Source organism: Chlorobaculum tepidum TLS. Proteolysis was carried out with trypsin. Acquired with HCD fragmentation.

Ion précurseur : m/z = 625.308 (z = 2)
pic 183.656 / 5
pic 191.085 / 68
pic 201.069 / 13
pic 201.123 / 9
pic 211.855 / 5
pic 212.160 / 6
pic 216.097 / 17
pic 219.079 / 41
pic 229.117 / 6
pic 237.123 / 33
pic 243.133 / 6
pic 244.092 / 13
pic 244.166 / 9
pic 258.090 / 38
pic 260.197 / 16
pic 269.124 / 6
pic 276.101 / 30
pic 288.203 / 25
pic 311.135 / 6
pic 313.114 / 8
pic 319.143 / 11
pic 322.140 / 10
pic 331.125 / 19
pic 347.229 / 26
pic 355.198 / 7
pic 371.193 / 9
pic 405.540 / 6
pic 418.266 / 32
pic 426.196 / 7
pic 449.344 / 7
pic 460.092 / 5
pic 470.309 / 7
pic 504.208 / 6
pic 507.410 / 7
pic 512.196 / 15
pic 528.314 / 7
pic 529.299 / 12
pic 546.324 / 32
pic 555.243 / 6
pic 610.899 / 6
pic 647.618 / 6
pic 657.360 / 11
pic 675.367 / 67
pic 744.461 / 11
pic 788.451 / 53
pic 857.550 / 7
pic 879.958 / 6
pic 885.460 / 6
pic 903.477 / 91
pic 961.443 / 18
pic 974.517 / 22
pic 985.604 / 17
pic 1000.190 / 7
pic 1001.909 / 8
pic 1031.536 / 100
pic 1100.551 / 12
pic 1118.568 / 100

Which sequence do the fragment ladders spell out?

Precursor at m/z 625.308 and 2+, hence neutral mass 1248.601 Da.

Beginning at water plus a proton (19.018), read the y ions from the C-terminus:
y2 260.197: +241.179 = a mass that would fit K + L/I
y3 347.229: +87.032 = S
y4 418.266: +71.037 = A
y5 546.324: +128.058 = Q
y6 675.367: +129.043 = E
y7 788.451: +113.084 = L/I
y8 903.477: +115.026 = D
y9 974.517: +71.040 = A
y10 1031.536: +57.019 = G
y11 1118.568: +87.032 = S
Last y -> MH+ (whole peptide): 131.04 = M

Series: b; read from: N-terminus; start: a proton (1.007):
b2 219.079: +218.072 = a mass that would fit A + M(+15.99), or M + S
b3 276.101: +57.022 = G

Result: MSGADLEQAS[241.179], incomplete where a mass is shown. L stands for leucine or isoleucine, which have the same mass.

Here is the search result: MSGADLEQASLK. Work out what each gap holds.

241.179 Da is LK, whose residues add up to 241.179.
The whole peptide comes to 1248.602 Da, against 1248.601 measured.

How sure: 0.99
Interpreted peaks:
ion	m/z
y10	1031.536
y11	1118.568
y8	903.477
a2	191.085
y6	675.367
y7	788.451
b2	219.079
b3-H2O	258.090
y4	418.266
y5	546.324
b3	276.101
y3	347.229
y9	974.517
internal SGAD	331.125
internal SGA	216.097
y2	260.197
internal GAD	244.092
b2-H2O	201.069
y11-H2O	1100.551
y5-NH3	529.299
y6-H2O	657.360
internal SL	201.123
internal LEQ	371.193
y5-H2O	528.314
y8-H2O	885.460
internal DL	229.117
internal LE	243.133